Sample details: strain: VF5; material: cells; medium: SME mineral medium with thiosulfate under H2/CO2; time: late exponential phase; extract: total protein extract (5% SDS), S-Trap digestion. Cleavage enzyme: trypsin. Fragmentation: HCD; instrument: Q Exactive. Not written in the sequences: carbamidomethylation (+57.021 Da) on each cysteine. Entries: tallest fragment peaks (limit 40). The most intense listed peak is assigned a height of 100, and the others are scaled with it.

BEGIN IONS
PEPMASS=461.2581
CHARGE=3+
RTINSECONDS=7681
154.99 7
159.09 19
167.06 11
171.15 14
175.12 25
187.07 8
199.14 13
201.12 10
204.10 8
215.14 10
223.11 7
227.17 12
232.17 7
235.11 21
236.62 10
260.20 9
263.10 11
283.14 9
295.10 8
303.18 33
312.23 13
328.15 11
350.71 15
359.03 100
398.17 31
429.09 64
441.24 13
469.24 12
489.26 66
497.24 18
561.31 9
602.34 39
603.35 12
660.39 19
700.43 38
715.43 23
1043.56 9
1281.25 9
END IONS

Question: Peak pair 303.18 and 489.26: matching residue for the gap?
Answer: The interval measures 186.08 and matches tryptophan (W), residue mass 186.08.

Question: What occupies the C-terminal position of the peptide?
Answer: Arginine, written R.

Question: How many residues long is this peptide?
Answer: 13 residues in total.

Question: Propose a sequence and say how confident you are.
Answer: {"GLPANDVLLWGAR": "99%"}

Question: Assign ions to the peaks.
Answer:
mz,ion
489.26,y4
602.34,y5
303.18,y3
398.17,PAND internal
175.12,y1
715.43,y6
159.09,imm. W
497.24,PANDV internal
236.62,y4-NH3^2+
1043.56,y9
283.14,PAN internal

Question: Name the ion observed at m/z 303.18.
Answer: m/z 303.18 = y3; the last 3 residues (GAR), charge 1+.

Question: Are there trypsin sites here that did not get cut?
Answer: None were missed.

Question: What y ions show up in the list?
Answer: y1, y3, y4, y5, y6 and y9.